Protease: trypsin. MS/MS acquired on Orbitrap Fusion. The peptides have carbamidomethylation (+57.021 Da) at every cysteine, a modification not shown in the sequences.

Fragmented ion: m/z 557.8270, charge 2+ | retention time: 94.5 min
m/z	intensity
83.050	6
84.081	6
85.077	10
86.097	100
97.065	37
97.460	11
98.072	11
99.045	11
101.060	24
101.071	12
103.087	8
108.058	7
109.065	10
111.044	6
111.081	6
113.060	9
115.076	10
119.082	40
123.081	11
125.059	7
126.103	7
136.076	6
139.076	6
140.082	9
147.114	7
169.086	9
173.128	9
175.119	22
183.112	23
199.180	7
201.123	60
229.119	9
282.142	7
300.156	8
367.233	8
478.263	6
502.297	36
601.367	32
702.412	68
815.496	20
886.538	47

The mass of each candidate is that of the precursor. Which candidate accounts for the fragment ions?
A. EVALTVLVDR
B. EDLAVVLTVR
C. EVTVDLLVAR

Final answer: A, EVALTVLVDR. Matches among the b and y ions: 8 for A, 1 for B and 3 for C.

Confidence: 0.99
Identified fragments:
86.097,imm. L/I
175.119,y1
201.123,a2
229.119,b2
282.142,b3-H2O
300.156,b3
502.297,y4
601.367,y5
702.412,y6
815.496,y7
886.538,y8